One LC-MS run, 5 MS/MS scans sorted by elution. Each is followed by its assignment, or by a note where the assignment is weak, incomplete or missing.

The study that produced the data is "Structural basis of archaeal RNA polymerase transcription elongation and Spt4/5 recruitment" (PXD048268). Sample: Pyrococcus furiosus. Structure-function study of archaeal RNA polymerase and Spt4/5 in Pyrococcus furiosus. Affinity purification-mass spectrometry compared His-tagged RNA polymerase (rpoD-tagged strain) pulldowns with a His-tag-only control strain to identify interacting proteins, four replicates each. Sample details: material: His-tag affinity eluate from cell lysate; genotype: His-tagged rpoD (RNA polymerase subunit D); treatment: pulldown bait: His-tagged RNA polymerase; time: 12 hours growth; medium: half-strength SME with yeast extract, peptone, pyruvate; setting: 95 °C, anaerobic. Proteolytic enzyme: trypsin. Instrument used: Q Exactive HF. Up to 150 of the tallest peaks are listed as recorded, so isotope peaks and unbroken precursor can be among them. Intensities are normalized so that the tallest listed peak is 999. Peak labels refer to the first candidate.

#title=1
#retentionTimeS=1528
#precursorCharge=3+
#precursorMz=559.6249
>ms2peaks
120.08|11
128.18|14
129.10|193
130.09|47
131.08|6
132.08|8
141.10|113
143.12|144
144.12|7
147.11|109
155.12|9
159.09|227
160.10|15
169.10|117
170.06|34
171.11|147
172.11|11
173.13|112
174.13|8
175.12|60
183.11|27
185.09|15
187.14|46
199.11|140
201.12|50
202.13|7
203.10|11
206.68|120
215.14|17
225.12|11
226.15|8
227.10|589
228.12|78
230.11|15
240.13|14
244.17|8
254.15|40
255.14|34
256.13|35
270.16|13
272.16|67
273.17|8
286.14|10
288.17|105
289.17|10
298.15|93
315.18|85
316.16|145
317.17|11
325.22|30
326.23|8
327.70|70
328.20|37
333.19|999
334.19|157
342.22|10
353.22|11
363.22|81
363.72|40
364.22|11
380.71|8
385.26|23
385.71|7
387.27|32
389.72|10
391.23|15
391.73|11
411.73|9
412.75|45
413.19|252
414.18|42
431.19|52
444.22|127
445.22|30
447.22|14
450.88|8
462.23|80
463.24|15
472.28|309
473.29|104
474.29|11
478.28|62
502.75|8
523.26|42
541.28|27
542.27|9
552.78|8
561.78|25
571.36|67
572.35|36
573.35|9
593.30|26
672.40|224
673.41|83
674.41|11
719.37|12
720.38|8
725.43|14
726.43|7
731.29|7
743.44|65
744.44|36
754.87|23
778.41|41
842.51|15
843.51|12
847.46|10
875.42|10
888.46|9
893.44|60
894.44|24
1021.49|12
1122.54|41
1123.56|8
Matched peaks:
m/z 175.12: y1 +R
m/z 478.28: y4 +FGV
m/z 593.30: y5 +D
m/z 778.41: y7 +GK
m/z 389.72: y7²⁺
m/z 893.44: y8 +D
m/z 447.22: y8²⁺
m/z 1021.49: y9 +Q
m/z 1122.54: y10 +T
m/z 561.78: y10²⁺
m/z 719.37: y13²⁺ +TTI
m/z 754.87: y14²⁺ +A
m/z 169.10: b2 +AP
m/z 240.13: b3 +A
m/z 380.71: y7-H2O²⁺
m/z 875.42: y8-H2O
m/z 502.75: y9-NH3²⁺
m/z 552.78: y10-H2O²⁺
m/z 141.10: a2
m/z 120.08: immonium F
m/z 894.44: y8 iso1
Possible identities:
* APATTITQDGKDFGVR, probability 0.90
Modified residues: none; From protein: Glutaredoxin-like protein (PF0094, E7FHW3); Position in protein: 79-94; Neutral mass: 1675.853 Da

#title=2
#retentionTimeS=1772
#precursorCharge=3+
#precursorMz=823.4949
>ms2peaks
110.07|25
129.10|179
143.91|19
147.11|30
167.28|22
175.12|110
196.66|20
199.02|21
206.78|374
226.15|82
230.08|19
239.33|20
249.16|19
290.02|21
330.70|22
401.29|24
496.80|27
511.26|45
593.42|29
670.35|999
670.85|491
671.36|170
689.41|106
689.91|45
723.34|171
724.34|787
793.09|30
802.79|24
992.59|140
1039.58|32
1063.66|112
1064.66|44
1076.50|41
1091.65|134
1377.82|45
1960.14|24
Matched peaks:
m/z 147.11: y1 +K
m/z 1039.58: y9
m/z 1377.82: y12 +PKL
m/z 689.41: y12²⁺
m/z 593.42: b5
m/z 992.59: b9
m/z 496.80: b9²⁺
m/z 1091.65: b10 +V
m/z 129.10: y1-H2O
m/z 175.12: b3-H2O²⁺
m/z 1063.66: a10
m/z 110.07: immonium H
m/z 1064.66: a10 iso1
Possible identities:
* RPLIIVENGVPKLTKEHVQAVK, probability 0.60
Neutral mass: 2467.463 Da

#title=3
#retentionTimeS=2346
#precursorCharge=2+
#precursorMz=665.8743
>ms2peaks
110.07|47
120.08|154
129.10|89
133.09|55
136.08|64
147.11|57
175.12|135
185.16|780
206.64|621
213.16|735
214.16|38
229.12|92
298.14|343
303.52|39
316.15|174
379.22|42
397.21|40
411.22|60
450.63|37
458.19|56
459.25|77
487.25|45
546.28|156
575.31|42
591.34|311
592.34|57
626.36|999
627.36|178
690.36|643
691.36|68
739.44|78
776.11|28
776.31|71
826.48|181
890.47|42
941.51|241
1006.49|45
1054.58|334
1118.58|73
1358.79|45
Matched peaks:
m/z 175.12: y1 +R
m/z 690.36: y6
m/z 890.47: y8 +SI
m/z 1118.58: y10 +ID
m/z 213.16: b2 +LV
m/z 626.36: y6-CH4SO
m/z 739.44: y7-CH4SO
m/z 826.48: y8-CH4SO
m/z 941.51: y9-CH4SO
m/z 1054.58: y10-CH4SO
m/z 185.16: a2
m/z 298.14: internal IDS-H2O
m/z 316.15: internal IDS
m/z 214.16: b2 iso1
m/z 627.36: y6-CH4SO iso1
m/z 691.36: y6 iso1
Possible identities:
* LVIDSIPSIAM[Oxidation]R, probability 0.90
Modified residues: oxidation on M11; From protein: KaiC domain-containing protein (PF0102, Q8U4I5); Position in protein: 136-147; Neutral mass: 1329.734 Da

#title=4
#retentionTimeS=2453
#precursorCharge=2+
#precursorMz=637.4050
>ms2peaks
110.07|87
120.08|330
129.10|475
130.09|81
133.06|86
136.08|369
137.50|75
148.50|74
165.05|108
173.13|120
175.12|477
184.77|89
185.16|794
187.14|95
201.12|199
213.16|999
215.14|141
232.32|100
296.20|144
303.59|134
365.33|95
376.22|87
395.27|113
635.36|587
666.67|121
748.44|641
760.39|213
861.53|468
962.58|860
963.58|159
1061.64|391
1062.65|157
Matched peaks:
m/z 175.12: y1 +R
m/z 635.36: y6
m/z 748.44: y7 +I
m/z 861.53: y8 +I
m/z 962.58: y9 +T
m/z 1061.64: y10 +V
m/z 213.16: b2 +VL
m/z 395.27: b4-H2O
m/z 185.16: a2
m/z 173.13: internal VT-CO
m/z 187.14: internal TI-CO
m/z 201.12: internal VT
m/z 215.14: internal TI
m/z 120.08: immonium F
m/z 963.58: y9 iso1
Possible identities:
* VLVTIIGAFGKR, probability 0.99
Modified residues: none; From protein: Alanine--glyoxylate aminotransferase family protein (PFDSM3638_07380, A0A5C0XQV0); Position in protein: 95-106; Neutral mass: 1272.795 Da

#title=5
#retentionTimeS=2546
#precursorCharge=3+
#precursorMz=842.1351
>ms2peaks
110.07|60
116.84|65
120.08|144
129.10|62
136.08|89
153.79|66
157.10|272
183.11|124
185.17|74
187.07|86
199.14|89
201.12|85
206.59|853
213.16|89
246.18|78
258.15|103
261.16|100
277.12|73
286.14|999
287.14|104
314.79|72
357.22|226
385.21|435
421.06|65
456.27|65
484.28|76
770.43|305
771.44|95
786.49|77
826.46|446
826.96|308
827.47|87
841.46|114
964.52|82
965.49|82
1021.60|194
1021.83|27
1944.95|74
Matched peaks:
m/z 246.18: y2 +VK
m/z 770.43: y7
m/z 826.46: y15²⁺
m/z 964.52: y17²⁺ +FE
m/z 157.10: b2 +VG
m/z 286.14: b3 +E
m/z 385.21: b4 +V
m/z 484.28: b5 +V
m/z 357.22: y3-H2O
m/z 129.10: a2
m/z 258.15: a3
m/z 185.17: internal VI-CO
m/z 187.07: internal GE
m/z 199.14: internal VV
m/z 213.16: internal VI
m/z 261.16: internal IF
m/z 277.12: internal FE
m/z 110.07: immonium H
m/z 120.08: immonium F
m/z 287.14: b3 iso1
m/z 771.44: y7 iso1
m/z 826.96: y15²⁺ iso1
Possible identities:
* VGEVVIFEPASTIFHKPIQGEVK, probability 0.90
Modified residues: none; Neutral mass: 2523.383 Da